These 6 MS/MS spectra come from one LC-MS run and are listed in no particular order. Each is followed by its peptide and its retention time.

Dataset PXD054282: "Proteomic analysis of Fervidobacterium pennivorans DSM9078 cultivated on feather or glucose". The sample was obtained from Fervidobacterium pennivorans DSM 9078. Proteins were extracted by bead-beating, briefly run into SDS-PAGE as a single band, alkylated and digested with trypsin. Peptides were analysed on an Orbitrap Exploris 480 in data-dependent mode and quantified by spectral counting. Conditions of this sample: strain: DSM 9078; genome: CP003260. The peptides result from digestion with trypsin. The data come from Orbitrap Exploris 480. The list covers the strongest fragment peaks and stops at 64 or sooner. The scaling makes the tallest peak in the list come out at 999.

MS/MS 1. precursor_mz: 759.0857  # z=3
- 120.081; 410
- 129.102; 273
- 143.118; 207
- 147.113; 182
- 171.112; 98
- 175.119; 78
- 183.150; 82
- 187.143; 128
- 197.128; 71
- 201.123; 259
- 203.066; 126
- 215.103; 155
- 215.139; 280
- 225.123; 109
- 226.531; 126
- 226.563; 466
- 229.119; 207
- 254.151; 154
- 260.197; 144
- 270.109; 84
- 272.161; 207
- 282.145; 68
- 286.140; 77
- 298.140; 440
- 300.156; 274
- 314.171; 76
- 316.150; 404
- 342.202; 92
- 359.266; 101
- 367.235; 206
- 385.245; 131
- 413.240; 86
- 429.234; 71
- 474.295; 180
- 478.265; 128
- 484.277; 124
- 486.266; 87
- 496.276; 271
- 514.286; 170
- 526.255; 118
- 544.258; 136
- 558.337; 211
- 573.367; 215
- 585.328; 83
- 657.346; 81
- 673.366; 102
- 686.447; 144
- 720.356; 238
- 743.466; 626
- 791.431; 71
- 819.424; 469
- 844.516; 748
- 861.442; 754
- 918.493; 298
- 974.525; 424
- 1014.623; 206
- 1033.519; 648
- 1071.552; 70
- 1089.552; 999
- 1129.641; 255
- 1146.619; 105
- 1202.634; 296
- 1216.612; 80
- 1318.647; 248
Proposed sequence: KVFESEVVDIDGLTGIVDVIK (confidence 99%)
Assigned peaks: {"147.113": "y1", "260.197": "y2", "359.266": "y3", "474.295": "y4", "573.367": "y5", "686.447": "y6", "743.466": "y7", "844.516": "y8", "1014.623": "y10", "1129.641": "y11", "720.356": "b6", "819.424": "b7", "918.493": "b8", "1033.519": "b9", "1146.619": "b10", "1318.647": "b12", "129.102": "y1-H2O", "486.266": "b4-H2O", "791.431": "a7", "254.151": "int. GLT-H2O", "272.161": "int. GLT", "286.140": "int. IDG", "298.140": "int. SEV-H2O", "314.171": "int. VVD", "316.150": "int. SEV", "385.245": "int. LTGI", "120.081": "immonium F"}
Retention time: 98.3 min

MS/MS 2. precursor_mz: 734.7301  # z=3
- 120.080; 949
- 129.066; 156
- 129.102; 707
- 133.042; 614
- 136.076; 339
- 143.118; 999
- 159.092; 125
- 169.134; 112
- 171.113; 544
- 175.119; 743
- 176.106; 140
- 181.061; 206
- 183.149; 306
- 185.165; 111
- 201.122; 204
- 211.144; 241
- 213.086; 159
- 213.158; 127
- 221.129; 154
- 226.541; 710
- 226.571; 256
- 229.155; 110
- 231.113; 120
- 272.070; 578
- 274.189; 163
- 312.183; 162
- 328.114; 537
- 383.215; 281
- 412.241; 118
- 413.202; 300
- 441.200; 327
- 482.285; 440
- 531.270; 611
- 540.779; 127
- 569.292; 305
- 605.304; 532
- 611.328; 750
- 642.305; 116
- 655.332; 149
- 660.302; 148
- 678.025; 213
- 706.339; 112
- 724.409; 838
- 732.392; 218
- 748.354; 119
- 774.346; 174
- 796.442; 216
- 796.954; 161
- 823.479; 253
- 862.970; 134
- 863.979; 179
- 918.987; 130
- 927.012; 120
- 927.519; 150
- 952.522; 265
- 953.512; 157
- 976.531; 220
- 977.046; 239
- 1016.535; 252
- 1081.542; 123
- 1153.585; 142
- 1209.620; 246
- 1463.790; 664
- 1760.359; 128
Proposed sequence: AVPDDLKPLTAEEVLEVAHR (confidence 99%)
Assigned peaks: {"175.119": "y1", "312.183": "y2", "383.215": "y3", "482.285": "y4", "611.328": "y5", "724.409": "y6", "823.479": "y7", "412.241": "y7++", "952.522": "y8", "1463.790": "y13", "732.392": "y13++", "1016.535": "y18++", "678.025": "y18+++", "171.113": "b2", "796.442": "b15++", "143.118": "a2", "328.114": "int. PDD", "441.200": "int. PDDL", "569.292": "int. PDDLK"}
Retention time: 74.9 min

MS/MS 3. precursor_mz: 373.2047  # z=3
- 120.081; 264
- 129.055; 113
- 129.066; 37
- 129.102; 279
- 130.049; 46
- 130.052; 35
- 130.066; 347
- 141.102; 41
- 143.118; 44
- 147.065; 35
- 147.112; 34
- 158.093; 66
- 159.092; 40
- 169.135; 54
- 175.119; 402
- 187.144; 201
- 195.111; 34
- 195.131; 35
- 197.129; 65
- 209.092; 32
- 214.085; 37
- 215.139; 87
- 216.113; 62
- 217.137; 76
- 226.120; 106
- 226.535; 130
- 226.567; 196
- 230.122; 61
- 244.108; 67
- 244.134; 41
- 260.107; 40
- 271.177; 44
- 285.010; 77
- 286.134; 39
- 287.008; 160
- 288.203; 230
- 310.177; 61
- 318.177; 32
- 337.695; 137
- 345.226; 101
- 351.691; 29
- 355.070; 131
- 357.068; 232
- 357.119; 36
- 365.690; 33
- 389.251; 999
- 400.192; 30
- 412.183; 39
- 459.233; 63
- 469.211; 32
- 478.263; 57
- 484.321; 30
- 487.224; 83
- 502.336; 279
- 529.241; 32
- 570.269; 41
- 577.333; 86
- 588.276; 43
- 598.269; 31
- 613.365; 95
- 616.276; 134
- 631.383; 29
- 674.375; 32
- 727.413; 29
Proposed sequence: DKGWEITIR (confidence 98%)
Assigned peaks: {"175.119": "y1", "288.203": "y2", "389.251": "y3", "195.131": "y3++", "502.336": "y4", "631.383": "y5", "244.134": "b2", "487.224": "b4", "616.276": "b5", "158.093": "y1-NH3", "271.177": "y2-NH3", "484.321": "y4-H2O", "613.365": "y5-H2O", "226.120": "b2-H2O", "469.211": "b4-H2O", "598.269": "b5-H2O", "588.276": "a5", "187.144": "int. IT-CO", "197.129": "int. IT-H2O", "215.139": "int. IT", "216.113": "int. GW-CO", "244.108": "int. GW", "159.092": "immonium W"}
Retention time: 53.5 min

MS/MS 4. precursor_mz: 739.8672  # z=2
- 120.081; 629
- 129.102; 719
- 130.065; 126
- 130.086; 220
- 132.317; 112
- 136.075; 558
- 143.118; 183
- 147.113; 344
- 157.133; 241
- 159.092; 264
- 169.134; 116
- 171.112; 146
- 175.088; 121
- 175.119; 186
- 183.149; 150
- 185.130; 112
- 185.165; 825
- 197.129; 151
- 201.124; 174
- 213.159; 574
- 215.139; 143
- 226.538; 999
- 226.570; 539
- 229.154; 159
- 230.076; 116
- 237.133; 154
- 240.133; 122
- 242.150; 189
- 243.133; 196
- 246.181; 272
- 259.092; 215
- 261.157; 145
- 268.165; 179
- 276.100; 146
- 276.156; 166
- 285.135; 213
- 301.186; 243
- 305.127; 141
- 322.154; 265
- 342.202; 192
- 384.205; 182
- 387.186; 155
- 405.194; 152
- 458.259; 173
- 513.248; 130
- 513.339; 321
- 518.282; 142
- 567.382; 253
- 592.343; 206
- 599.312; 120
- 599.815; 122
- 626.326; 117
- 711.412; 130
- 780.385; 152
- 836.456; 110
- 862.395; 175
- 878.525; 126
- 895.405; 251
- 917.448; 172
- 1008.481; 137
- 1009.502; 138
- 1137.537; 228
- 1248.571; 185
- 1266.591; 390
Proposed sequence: VLEELDDFIEEK (confidence 99%)
Assigned peaks: {"147.113": "y1", "276.156": "y2", "405.194": "y3", "518.282": "y4", "780.385": "y6", "895.405": "y7", "1008.481": "y8", "1137.537": "y9", "1266.591": "y10", "213.159": "b2", "342.202": "b3", "129.102": "y1-H2O", "130.086": "y1-NH3", "387.186": "y3-H2O", "1248.571": "y10-H2O", "185.165": "a2", "120.081": "immonium F"}
Retention time: 85.9 min

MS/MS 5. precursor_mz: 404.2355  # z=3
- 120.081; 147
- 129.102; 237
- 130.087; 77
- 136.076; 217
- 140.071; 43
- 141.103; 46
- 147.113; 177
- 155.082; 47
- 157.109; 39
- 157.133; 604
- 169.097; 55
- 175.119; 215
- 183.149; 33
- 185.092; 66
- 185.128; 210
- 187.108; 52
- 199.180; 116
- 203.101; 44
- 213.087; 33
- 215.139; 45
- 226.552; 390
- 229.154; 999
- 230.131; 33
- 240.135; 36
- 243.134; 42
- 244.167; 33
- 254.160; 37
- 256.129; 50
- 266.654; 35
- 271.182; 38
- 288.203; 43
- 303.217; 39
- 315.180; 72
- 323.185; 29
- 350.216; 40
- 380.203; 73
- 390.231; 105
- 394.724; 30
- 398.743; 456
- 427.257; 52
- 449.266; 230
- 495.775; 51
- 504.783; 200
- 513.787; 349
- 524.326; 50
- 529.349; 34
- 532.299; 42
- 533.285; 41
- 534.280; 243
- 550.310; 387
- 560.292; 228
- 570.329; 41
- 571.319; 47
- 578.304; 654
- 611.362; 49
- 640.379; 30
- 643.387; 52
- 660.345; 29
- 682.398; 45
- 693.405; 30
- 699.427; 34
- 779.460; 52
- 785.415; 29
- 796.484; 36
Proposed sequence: ALETPASPIRR (confidence 99%)
Assigned peaks: {"175.119": "y1", "271.182": "y4++", "699.427": "y6", "350.216": "y6++", "796.484": "y7", "398.743": "y7++", "449.266": "y8++", "513.787": "y9++", "570.329": "y10++", "185.128": "b2", "157.109": "y1-H2O", "524.326": "y4-NH3", "611.362": "y5-NH3", "682.398": "y6-NH3", "390.231": "y7-NH3++", "504.783": "y9-H2O++", "157.133": "a2", "256.129": "int. PAS"}
Retention time: 29.4 min

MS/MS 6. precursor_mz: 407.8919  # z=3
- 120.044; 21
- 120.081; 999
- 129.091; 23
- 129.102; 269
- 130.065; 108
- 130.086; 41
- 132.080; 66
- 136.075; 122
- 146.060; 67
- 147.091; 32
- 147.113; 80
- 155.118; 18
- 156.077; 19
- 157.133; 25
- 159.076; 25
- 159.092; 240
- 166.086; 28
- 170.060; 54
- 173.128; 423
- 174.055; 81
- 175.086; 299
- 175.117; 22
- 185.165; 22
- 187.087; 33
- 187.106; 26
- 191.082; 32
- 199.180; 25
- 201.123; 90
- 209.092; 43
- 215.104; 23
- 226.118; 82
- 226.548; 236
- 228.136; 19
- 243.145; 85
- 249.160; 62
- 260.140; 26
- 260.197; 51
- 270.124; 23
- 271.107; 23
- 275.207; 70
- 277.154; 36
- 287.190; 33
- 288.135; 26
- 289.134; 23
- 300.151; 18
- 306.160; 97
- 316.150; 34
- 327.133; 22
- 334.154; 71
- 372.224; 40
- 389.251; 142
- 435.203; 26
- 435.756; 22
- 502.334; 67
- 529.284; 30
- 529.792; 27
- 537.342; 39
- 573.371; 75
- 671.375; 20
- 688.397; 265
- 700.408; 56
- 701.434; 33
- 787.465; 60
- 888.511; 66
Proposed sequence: FWTVDAINKK (confidence 99%)
Assigned peaks: {"147.113": "y1", "275.207": "y2", "389.251": "y3", "502.334": "y4", "573.371": "y5", "287.190": "y5++", "688.397": "y6", "787.465": "y7", "888.511": "y8", "334.154": "b2", "435.203": "b3", "129.102": "y1-H2O", "130.086": "y1-NH3", "372.224": "y3-NH3", "671.375": "y6-NH3", "435.756": "y8-H2O++", "306.160": "a2", "173.128": "int. TV-CO", "187.106": "int. VD-CO", "201.123": "int. TV", "215.104": "int. VD", "243.145": "int. NK", "260.140": "int. WT-CO", "270.124": "int. WT-H2O", "288.135": "int. WT", "316.150": "int. TVD", "120.081": "immonium F", "159.092": "immonium W"}
Retention time: 60.7 min